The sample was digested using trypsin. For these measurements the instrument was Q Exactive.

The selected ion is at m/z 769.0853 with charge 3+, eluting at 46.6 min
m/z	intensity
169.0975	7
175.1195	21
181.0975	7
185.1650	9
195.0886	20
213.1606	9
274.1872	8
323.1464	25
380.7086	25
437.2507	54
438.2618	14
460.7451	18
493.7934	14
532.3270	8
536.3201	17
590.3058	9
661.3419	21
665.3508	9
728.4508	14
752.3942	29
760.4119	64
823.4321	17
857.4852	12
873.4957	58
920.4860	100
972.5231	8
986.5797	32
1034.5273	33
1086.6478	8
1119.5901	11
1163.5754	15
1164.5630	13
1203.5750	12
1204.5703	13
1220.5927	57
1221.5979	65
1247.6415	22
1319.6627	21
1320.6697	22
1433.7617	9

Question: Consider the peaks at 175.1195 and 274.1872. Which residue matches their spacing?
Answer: Subtraction gives 99.0677, which matches the residue mass of valine (V) (99.0684).

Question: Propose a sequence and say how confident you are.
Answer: {"GHQPGLAVILVGENPASEVYVR": "99%"}

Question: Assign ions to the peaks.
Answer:
ion	m/z
internal PA	169.0975
y1	175.1195
internal VI-CO	185.1650
b2	195.0886
internal VI	213.1606
y2	274.1872
b3	323.1464
b8++	380.7086
y3	437.2507
y8++	460.7451
b10++	493.7934
y4	536.3201
b6	590.3058
b7	661.3419
y6	752.3942
b8	760.4119
y7	823.4321
b9	873.4957
y8	920.4860
b10	986.5797
y9	1034.5273
y10	1163.5754
y11-NH3	1203.5750
y11-NH3 13C	1204.5703
y11	1220.5927
y11 13C	1221.5979
y12	1319.6627
y12 13C	1320.6697